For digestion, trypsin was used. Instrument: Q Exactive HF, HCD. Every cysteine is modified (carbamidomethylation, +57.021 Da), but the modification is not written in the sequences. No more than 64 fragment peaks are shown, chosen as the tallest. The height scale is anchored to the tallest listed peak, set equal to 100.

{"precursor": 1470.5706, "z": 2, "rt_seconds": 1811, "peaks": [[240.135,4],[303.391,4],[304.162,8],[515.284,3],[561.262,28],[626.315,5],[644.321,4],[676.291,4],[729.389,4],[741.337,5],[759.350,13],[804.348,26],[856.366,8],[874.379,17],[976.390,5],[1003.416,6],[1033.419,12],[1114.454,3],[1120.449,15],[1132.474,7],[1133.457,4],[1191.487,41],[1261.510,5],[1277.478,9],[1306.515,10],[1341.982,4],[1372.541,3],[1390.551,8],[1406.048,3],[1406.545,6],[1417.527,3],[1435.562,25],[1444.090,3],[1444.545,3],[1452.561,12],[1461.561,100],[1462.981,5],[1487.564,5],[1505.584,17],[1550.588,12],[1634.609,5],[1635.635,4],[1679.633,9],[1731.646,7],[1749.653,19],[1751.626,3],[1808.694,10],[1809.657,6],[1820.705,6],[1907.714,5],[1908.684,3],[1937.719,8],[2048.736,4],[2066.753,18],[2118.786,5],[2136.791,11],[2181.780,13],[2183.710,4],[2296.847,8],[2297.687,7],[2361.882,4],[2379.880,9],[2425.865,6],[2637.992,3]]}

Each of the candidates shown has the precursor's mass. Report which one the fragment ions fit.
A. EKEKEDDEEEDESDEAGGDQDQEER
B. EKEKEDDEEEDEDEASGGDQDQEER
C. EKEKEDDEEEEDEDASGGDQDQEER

Answer: C
Ion types: b and y; matched: 28 for A, 32 for B and 35 for C.

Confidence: 99%
Annotated peaks: 304.162 is y2, 561.262 is y4, 676.291 is y5, 804.348 is y6, 976.390 is y8, 1033.419 is y9, 1120.449 is y10, 1191.487 is y11, 1306.515 is y12, 1435.562 is y13, 1550.588 is y14, 1679.633 is y15, 1808.694 is y16, 1937.719 is y17, 2066.753 is y18, 2181.780 is y19, 2425.865 is y21, 1277.478 is y22(2+), 1341.982 is y23(2+), 1406.048 is y24(2+), 515.284 is b4, 644.321 is b5, 759.350 is b6, 874.379 is b7, 1003.416 is b8, 1132.474 is b9, 1261.510 is b10, 1390.551 is b11, 1505.584 is b12, 1634.609 is b13, 1749.653 is b14, 1820.705 is b15, 1907.714 is b16, 2136.791 is b19, 2379.880 is b21, 2048.736 is y18-18, 240.135 is b2-18, 626.315 is b5-18, 741.337 is b6-18, 856.366 is b7-18, 1114.454 is b9-18, 1372.541 is b11-18, 1487.564 is b12-18, 1731.646 is b14-18, 2118.786 is b19-18, 2361.882 is b21-18, 1461.561 is precursor-18(2+), 1406.545 is y24(2+) iso1